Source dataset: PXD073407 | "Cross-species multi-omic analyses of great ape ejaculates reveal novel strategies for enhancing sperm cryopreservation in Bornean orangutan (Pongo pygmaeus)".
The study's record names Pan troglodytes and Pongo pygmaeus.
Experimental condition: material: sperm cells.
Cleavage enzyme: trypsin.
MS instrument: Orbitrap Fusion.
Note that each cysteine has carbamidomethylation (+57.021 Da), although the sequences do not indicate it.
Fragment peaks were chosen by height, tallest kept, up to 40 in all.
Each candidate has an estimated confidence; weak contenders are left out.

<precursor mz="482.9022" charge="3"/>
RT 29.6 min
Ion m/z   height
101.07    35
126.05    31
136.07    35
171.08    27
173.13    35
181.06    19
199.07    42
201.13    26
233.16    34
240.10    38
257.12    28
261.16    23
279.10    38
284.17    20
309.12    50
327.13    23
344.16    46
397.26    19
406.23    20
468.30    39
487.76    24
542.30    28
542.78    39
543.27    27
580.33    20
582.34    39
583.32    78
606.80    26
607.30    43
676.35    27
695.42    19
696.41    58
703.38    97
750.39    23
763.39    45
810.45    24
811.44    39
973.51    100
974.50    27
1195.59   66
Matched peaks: 284.17: y2 | 397.26: y3 | 468.30: y4 | 583.32: y5 | 696.41: y6 | 811.44: y7 | 406.23: y7^2 | 974.50: y8 | 487.76: y8^2 | 542.78: y9-H2O^2 | 543.27: y9-NH3^2 | 606.80: y10-H2O^2 | 607.30: y10-NH3^2 | 199.07: b2-H2O | 327.13: b3-H2O | 101.07: imm(Q) | 136.07: imm(Y)
Sequences that fit:
* ESQQYDLN[+0.9840]ALHK: 98%
Modifications: deamidation on N8
Share of listed intensity explained: 40%
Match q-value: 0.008
Measured neutral mass: 1445.685 Da